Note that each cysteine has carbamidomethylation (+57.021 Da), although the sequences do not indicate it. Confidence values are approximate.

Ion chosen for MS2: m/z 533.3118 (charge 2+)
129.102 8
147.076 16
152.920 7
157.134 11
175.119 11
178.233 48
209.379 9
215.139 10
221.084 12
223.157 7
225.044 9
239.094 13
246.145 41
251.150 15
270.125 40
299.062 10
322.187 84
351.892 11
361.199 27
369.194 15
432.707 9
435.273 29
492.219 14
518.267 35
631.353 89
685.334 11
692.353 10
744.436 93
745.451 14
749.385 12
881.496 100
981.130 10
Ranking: {"ALHLISQQR": "99%"}
Formula: C46H80N16O13
Observed mass: 1064.609 Da
Order taken from the database: A1-L2, S6-Q8
Fragment assignments: 881.496: y(7); 744.436: y(6); 631.353: y(5); 322.187: b(3); 518.267: y(4); 435.273: b(4); 251.150: LH internal; 157.134: a(2); 175.119: y(1); 223.157: LH-CO internal

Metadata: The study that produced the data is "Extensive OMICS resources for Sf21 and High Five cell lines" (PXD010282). Species listed for the study: Spodoptera frugiperda and Trichoplusia ni. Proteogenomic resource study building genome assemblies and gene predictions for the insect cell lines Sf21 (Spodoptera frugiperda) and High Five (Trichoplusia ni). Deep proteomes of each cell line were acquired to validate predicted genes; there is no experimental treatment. The sample: strain: High Five; material: cells; extract: tryptic peptides, high pH reversed-phase prefractionated; method: MaxQuant Andromeda peak list, HCD FTMS. The peptides come from proteins digested with trypsin. Fragments with a clear isotope pattern were recalculated as singly charged ions.